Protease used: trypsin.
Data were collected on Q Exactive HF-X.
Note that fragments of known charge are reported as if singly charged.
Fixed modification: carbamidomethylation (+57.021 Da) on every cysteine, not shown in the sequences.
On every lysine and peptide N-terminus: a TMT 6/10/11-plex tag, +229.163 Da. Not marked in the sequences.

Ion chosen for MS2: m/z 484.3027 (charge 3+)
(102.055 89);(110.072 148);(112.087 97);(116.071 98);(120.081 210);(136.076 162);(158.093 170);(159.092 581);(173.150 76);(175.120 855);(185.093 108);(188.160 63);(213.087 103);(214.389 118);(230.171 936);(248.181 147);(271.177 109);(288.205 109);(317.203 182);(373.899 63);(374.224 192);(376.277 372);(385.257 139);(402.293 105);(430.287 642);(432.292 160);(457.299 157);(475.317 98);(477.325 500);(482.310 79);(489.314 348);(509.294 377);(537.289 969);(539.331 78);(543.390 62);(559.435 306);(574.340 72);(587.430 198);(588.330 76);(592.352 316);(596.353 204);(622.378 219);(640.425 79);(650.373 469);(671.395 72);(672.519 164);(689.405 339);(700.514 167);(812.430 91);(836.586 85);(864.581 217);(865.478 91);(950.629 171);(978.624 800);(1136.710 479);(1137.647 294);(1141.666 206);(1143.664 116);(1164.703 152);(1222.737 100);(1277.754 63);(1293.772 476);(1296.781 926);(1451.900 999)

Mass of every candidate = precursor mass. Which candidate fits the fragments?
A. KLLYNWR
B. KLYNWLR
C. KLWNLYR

It's B: KLYNWLR. Looking at matched b and y ions, we get 3 for A, 7 for B and 3 for C.

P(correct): 0.99
Marked peaks: 112.087 [Imm-R-NH3] | 136.076 [Imm-Y] | 158.093 [y1-NH3] | 159.092 [Imm-W] | 175.120 [y1] | 230.171 [whole tag] | 271.177 [y2-NH3] | 288.205 [y2] | 432.292 [b3^2+] | 489.314 [b4^2+] | 559.435 [a1] | 587.430 [b1] | 588.330 [y4] | 672.519 [a2] | 700.514 [b2]